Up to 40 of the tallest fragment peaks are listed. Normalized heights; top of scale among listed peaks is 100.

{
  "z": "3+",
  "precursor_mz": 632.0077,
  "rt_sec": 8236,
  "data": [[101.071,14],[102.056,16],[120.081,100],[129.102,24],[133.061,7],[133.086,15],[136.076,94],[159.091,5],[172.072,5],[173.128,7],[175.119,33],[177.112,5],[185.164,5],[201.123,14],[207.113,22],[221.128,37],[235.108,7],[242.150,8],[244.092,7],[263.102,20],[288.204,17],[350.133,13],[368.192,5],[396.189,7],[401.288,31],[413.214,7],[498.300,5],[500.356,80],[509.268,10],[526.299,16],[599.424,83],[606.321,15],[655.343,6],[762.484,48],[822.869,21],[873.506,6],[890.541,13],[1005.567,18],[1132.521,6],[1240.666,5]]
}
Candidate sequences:
#1 LQGNIESFDQYVVLLR, firm, 99%
Modifications: none | Molecular formula: C86H136N22O26 | Monoisotopic mass: 1892.9996 Da | Share of listed intensity explained: 80% | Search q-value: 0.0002 | Measured neutral mass: 1893.001 Da | Residues whose order the peaks leave open: L1-Q2, G3-N4, S7-F8
Fragment ions: 101.071 = imm. Q, 102.056 = imm. E, 120.081 = imm. F, 136.076 = imm. Y, 172.072 = internal-GN, 175.119 = y1, 207.113 = internal-SF-CO, 235.108 = internal-SF, 242.150 = b2, 244.092 = internal-DQ, 263.102 = internal-FD, 288.204 = y2, 350.133 = internal-SFD, 396.189 = b4-NH3, 401.288 = y3, 413.214 = b4, 498.300 = a5, 500.356 = y4, 509.268 = b5-NH3, 526.299 = b5, 599.424 = y5, 655.343 = b6, 762.484 = y6, 890.541 = y7, 1005.567 = y8, 1132.521 = b10

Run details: Digestion enzyme: trypsin. Spectra were acquired by HCD fragmentation; the instrument was Q Exactive HF.